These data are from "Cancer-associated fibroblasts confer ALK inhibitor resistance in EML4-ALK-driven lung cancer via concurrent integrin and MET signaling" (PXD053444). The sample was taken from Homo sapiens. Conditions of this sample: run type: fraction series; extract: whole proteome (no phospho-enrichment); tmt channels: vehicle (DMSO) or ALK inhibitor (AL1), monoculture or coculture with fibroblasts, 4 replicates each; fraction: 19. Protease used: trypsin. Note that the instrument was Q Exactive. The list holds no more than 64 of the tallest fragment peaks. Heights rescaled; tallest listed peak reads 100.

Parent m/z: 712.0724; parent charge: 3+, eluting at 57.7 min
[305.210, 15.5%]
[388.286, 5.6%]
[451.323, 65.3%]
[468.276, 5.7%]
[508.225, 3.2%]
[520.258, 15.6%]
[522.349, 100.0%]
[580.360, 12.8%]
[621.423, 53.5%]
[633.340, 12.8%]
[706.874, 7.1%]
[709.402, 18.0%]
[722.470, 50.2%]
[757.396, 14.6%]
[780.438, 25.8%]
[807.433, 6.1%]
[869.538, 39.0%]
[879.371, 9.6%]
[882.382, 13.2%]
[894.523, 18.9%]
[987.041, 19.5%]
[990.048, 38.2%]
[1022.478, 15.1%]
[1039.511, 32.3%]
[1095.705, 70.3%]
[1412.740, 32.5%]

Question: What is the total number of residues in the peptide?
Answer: Residues: 13.

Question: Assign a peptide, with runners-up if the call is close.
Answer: [+304.2071]-YNREGDLLFTVAK[+304.2071]
Assignment confidence: 99%

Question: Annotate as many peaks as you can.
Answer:
ion	m/z
y(1)	451.323
y(2)	522.349
y(3)	621.423
y(4)	722.470
y(5)	869.538
y(7)	1095.705
b(1)	468.276
b(6)	1039.511
b(6)^2+	520.258
b(8)^2+	633.340
b(9)	1412.740
b(9)^2+	706.874
b(10)^2+	757.396
b(6)-NH3	1022.478

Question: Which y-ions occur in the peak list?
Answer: y1, y2, y3, y4, y5 and y7.

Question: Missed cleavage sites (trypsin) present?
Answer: The peptide has 1, after R3.